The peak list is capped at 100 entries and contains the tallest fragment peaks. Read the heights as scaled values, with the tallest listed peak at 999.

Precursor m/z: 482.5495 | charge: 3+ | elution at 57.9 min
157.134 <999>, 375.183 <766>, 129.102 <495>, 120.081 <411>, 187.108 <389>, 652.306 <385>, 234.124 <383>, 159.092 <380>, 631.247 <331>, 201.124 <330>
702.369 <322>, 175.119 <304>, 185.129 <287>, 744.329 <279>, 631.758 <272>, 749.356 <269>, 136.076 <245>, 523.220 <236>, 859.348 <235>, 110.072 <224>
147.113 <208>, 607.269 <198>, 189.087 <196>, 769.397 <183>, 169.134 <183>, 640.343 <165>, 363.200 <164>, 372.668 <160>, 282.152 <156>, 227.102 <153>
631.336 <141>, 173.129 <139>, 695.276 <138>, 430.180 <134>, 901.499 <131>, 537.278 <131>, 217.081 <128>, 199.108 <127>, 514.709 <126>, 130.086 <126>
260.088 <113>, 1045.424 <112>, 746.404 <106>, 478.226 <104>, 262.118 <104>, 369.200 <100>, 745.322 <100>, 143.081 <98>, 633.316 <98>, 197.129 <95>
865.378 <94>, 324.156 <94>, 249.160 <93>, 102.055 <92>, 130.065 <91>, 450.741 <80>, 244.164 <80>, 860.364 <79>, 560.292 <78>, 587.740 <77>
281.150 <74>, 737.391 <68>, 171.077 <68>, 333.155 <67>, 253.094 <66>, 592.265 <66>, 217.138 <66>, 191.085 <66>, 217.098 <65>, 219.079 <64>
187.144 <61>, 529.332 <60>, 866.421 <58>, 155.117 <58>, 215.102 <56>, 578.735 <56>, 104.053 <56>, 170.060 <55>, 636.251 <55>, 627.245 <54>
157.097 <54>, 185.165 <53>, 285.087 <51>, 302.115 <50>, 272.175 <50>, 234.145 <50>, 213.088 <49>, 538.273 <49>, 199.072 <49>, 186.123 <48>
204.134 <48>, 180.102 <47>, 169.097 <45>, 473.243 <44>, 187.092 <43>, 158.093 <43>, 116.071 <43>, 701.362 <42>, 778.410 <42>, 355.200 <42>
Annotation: 175.119 [y(1)], 363.200 [y(3)], 478.226 [y(4)], 607.269 [y(5)], 744.329 [y(6)], 372.668 [y(6) 2+], 859.348 [y(7)], 430.180 [y(7) 2+], 1045.424 [y(8)], 523.220 [y(8) 2+], 587.740 [y(9) 2+], 185.129 [b(2)], 158.093 [y(1)-NH3], 514.709 [y(8)-NH3 2+], 578.735 [y(9)-H2O 2+], 157.134 [a(2)], 244.164 [a(3)], 102.055 [E immonium], 110.072 [H immonium], 159.092 [W immonium]
ID: ALSEWDHEDSTR, 99%
Chemical formula: C60H88N18O24; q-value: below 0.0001; Neutral mass: 1444.627 Da; Residues the ladder does not order: A1-L2, S10-T11

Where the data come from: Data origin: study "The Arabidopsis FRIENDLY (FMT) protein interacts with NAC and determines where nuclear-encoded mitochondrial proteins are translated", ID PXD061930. Biological source: Arabidopsis thaliana. The sample: material: seedlings; time: 8 days growth, 6 h biotin labelling; medium: liquid medium; extract: streptavidin-purified biotinylated proteins, on-bead trypsin digest. Proteins were digested with trypsin. The instrument was Q Exactive Plus.